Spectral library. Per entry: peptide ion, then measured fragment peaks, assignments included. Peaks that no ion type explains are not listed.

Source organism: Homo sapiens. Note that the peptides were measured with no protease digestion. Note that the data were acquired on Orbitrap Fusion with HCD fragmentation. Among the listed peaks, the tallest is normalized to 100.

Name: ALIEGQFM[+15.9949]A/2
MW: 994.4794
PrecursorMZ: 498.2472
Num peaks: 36
84.04 5 imm E-H2O
86.10 100 imm L/I
90.05 6 y1
101.07 6 imm Q
120.08 30 imm F
157.13 58 a2
173.09 13 y2-CH4SO
185.13 44 b2
186.09 11 internal GQ
215.14 5 internal IE-CO
219.08 3 y2-H2O
237.09 22 y2
243.13 12 internal IE
295.11 8 internal FM[+15.9949]
297.12 15 internal EGQ-H2O
298.21 16 b3
315.13 6 internal EGQ
320.16 7 y3-CH4SO
333.16 4 internal GQF
384.16 27 y3
399.26 4 a4
427.26 14 b4
428.21 4 internal IEGQ
462.20 3 internal EGQF
466.25 8 prec-CH4SO^2+
480.19 5 internal GQFM[+15.9949]
505.24 6 y5-CH4SO
569.24 16 y5
612.33 17 b6
634.28 7 y6-CH4SO
680.27 3 y6-H2O
698.28 16 y6
747.37 6 y7-CH4SO
759.40 19 b7
811.36 21 y7
906.44 6 b8
Estimated confidence: near certain, 99%

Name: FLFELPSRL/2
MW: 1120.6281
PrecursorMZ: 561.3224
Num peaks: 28
84.05 4 imm E-H2O
86.10 50 imm L/I
102.06 3 imm E
112.09 3 imm R-NH3
120.08 80 imm F
132.10 5 y1
233.17 55 a2
249.13 10 internal FE-CO
261.16 36 b2
271.18 3 y2-NH3
277.12 15 internal FE
390.21 8 internal LFE
408.23 9 b3
431.25 10 y7^2+
455.27 9 y4-NH3
472.29 73 y4
495.78 4 b8^2+
503.29 3 internal LFEL
537.28 9 b4
552.32 4 prec-H2O^2+
568.35 4 y5-NH3
585.38 36 y5
622.37 3 a5
650.36 16 b5
696.41 4 y6-H2O
714.42 37 y6
861.49 100 y7
974.58 6 y8
Estimated confidence: near certain, 99%

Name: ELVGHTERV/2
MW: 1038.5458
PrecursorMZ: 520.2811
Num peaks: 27
84.04 8 imm E-H2O
86.10 33 imm L/I
102.05 8 a1
110.07 39 imm H
167.09 11 internal GH-CO
195.09 19 internal GH
215.14 81 a2
225.12 7 b2-H2O
243.13 36 b2
257.16 6 y2-NH3
274.19 15 y2
294.16 5 internal VGH
296.14 6 internal GHT
312.17 9 y5-H2O^2+
321.17 18 y5^2+
340.68 12 y6-H2O^2+
349.68 26 y6^2+
390.21 5 y7-H2O^2+
403.23 9 y3
452.73 6 b8-H2O^2+
455.76 9 y8^2+
461.74 16 b8^2+
504.28 43 y4
511.28 89 prec-H2O^2+
641.34 23 y5
698.36 100 y6
797.43 50 y7
Estimated confidence: near certain, 99%

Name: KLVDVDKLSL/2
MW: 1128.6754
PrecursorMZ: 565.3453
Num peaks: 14
84.08 100 imm K-NH3
86.10 98 imm L/I
101.11 6 a1
132.10 15 y1
201.12 10 y2-H2O
219.13 10 y2
456.28 10 b4
670.38 9 b6
674.41 6 y6
789.44 6 y7
798.48 11 b7
888.51 13 y8
911.56 7 b8
1001.60 6 y9
Estimated confidence: near certain, 99%